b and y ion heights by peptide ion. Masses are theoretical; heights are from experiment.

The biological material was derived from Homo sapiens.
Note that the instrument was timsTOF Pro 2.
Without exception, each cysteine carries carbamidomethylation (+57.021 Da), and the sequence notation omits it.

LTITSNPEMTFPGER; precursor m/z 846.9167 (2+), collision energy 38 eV
429.271 (49.8) <b4>
458.236 (55.8) <y4>
605.304 (56.5) <y5>
630.346 (31.1) <b6>
706.352 (38.9) <y6>
837.392 (29.7) <y7>
966.435 (26.5) <y8>
1063.488 (100.0) <y9>
1088.529 (29.3) <b10>
1177.531 (24.0) <y10>
1235.598 (24.0) <b11>
1264.563 (7.8) <y11>
1332.650 (29.0) <b12>
1365.610 (53.7) <y12>

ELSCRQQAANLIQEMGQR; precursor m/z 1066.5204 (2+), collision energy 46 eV
748.341 (55.4) <y6>
861.425 (100.0) <y7>
974.509 (39.4) <y8>
1044.489 (40.6) <b9>
1088.552 (56.6) <y9>
1158.532 (72.0) <b10>
1159.589 (56.6) <y10>
1271.616 (49.1) <b11>

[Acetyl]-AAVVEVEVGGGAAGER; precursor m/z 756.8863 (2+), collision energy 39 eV
383.229 (60.7) <b4>
611.340 (58.6) <b6>
617.300 (43.6) <y7>
674.322 (61.3) <y8>
902.433 (48.4) <y10>
953.494 (100.0) <b10>
1001.501 (61.8) <y11>
1130.544 (88.2) <y12>

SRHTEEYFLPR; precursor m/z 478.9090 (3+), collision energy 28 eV
272.172 (53.6) <y2>
306.148 (58.0) <b5^2>
370.670 (40.1) <b6^2>
381.199 (52.8) <b3>
385.256 (51.2) <y3>
482.247 (52.8) <b4>
525.736 (52.0) <b8^2>
532.324 (92.5) <y4>
611.290 (83.3) <b5>
695.388 (20.6) <y5>
740.332 (100.0) <b6>
824.430 (95.2) <y6>
903.396 (30.6) <b7>
953.473 (28.6) <y7>
1050.464 (45.2) <b8>

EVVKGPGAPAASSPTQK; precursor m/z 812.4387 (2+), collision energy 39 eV
328.187 (93.2) <b3>
647.336 (94.9) <y6>
789.410 (70.1) <y8>
1151.605 (73.5) <b13>
1168.596 (100.0) <y13>
1349.706 (73.5) <b15>

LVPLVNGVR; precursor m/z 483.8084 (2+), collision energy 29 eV
331.209 (100.0) <y3>
445.252 (66.2) <y4>
544.320 (66.2) <y5>
657.404 (74.9) <y6>
754.457 (94.0) <y7>

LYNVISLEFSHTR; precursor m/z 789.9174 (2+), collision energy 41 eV
276.167 (89.5) <y2>
277.155 (34.2) <b2>
391.198 (84.4) <b3>
413.226 (53.3) <y3>
490.266 (81.4) <b4>
500.258 (63.3) <y4>
603.350 (71.3) <b5>
647.326 (52.8) <y5>
690.382 (43.7) <b6>
776.369 (58.8) <y6>
803.466 (33.2) <b7>
889.453 (54.2) <y7>
976.485 (89.9) <y8>
1089.569 (100.0) <y9>
1188.637 (27.1) <y10>
1302.680 (51.8) <y11>
1303.668 (33.2) <b11>

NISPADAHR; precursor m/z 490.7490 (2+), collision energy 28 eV
228.134 (55.3) <b2>
312.178 (17.5) <y2>
315.166 (34.7) <b3>
383.215 (73.5) <y3>
498.242 (30.6) <y4>
569.279 (41.2) <y5>
666.332 (72.2) <y6>
753.364 (100.0) <y7>
866.448 (46.0) <y8>

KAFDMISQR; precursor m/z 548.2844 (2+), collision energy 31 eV
390.210 (38.8) <y3>
462.235 (27.9) <b4>
503.294 (59.9) <y4>
593.275 (17.7) <b5>
634.334 (100.0) <y5>
706.359 (44.7) <b6>
749.361 (50.2) <y6>
896.429 (62.0) <y7>
921.450 (33.3) <b8>
967.467 (62.5) <y8>

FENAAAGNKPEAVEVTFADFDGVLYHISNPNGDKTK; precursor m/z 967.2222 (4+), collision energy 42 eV
391.161 (39.2) <b3>
462.198 (72.3) <b4>
533.235 (78.0) <b5>
565.267 (58.3) <b11^2>
600.786 (60.8) <b12^2>
604.273 (75.9) <b6>
650.320 (49.0) <b13^2>
661.294 (4.1) <b7>
714.841 (70.2) <b14^2>
743.886 (43.3) <y13^2>
759.400 (66.1) <y7>
764.376 (49.8) <b15^2>
775.337 (49.4) <b8>
814.899 (38.4) <b16^2>
821.931 (60.0) <y15^2>
879.444 (42.0) <y16^2>
888.434 (40.0) <b17^2>
923.952 (41.6) <b18^2>
952.979 (33.9) <y17^2>
1010.492 (39.6) <y18^2>
1046.011 (100.0) <y19^2>
1073.559 (44.1) <y10>
1112.513 (11.8) <b21^2>
1119.545 (71.4) <y20^2>
1129.527 (29.0) <b11>
1170.069 (54.3) <y21^2>
1200.564 (44.1) <b12>
1219.603 (49.8) <y22^2>
1284.124 (43.7) <y23^2>
1299.633 (24.9) <b13>
1428.675 (19.2) <b14>
1527.744 (23.3) <b15>

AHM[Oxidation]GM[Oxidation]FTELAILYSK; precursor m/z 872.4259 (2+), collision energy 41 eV
209.103 (28.5) <b2>
234.145 (42.1) <y2>
356.139 (68.5) <b3>
397.208 (33.2) <y3>
510.292 (100.0) <y4>
623.376 (37.5) <y5>
694.413 (49.4) <y6>
707.264 (37.5) <b6>
936.540 (50.6) <y8>
937.354 (33.2) <b8>
1037.588 (40.8) <y9>
1050.438 (34.9) <b9>
1121.475 (36.2) <b10>
1184.656 (30.6) <y10>
1234.559 (14.9) <b11>
1331.692 (20.0) <y11>
1347.644 (22.1) <b12>
1388.713 (18.7) <y12>
1510.707 (38.7) <b13>
1535.748 (24.3) <y13>

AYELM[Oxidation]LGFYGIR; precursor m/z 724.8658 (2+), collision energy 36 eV
235.108 (47.0) <b2>
508.288 (100.0) <y4>
624.270 (74.9) <b5>
712.378 (80.1) <y6>
737.354 (57.6) <b6>
794.375 (60.3) <b7>
825.462 (56.3) <y7>
972.497 (78.8) <y8>
1085.581 (56.9) <y9>

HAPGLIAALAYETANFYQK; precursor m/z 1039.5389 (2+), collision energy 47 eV
585.303 (83.8) <y4>
589.346 (92.8) <b6>
660.383 (100.0) <b7>
731.420 (75.7) <b8>
844.504 (78.4) <b9>
871.431 (79.3) <y7>
1000.473 (79.3) <y8>
1078.604 (96.4) <b11>
1234.574 (72.1) <y10>

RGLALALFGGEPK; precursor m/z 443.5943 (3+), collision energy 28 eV
244.166 (25.7) <y2>
317.663 (28.4) <y6^2>
398.251 (25.9) <b4>
430.230 (17.7) <y4>
487.251 (23.1) <y5>
511.335 (32.6) <b5>
582.372 (100.0) <b6>
634.320 (48.6) <y6>
695.456 (29.1) <b7>
747.404 (10.9) <y7>
818.441 (9.0) <y8>
956.568 (20.4) <b10>